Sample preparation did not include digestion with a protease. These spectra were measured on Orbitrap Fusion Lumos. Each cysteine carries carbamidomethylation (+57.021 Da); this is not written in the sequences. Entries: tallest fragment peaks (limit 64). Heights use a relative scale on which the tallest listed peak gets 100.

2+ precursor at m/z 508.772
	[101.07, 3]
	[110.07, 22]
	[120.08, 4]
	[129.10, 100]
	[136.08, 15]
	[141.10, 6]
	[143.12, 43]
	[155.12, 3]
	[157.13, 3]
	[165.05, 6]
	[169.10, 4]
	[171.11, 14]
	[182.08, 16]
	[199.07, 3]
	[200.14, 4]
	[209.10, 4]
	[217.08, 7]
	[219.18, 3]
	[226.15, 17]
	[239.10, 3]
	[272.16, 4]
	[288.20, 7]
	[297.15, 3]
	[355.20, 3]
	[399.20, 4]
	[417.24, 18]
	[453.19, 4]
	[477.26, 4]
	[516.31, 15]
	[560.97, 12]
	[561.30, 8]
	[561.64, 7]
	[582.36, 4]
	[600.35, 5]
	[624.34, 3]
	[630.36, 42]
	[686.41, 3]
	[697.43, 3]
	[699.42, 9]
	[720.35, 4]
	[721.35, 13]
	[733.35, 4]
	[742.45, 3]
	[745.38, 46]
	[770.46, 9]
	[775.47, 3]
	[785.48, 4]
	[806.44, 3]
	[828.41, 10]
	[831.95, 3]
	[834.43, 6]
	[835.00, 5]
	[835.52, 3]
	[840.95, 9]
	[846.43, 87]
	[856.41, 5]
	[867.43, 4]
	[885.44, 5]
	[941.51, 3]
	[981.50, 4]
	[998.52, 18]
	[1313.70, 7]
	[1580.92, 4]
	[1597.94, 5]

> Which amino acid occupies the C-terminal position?
Leucine or isoleucine, L/I.

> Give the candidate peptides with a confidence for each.
GLTDNVERI, 99%

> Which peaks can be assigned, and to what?
a2 (143.12); b2 (171.11); int TD-18 (199.07); int TD (217.08); b3 (272.16); y2 (288.20); y3 (417.24); y4 (516.31); y5 (630.36); y6 (745.38); y7-18 (828.41); y7 (846.43); b8-18 (867.43); b8 (885.44); y8-18 (941.51)

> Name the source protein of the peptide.
Protein dpy-30 homolog (DPY30, Q9C005, Homo sapiens), residues 22 to 30.

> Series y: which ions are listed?
y2, y3, y4, y5, y6 and y7.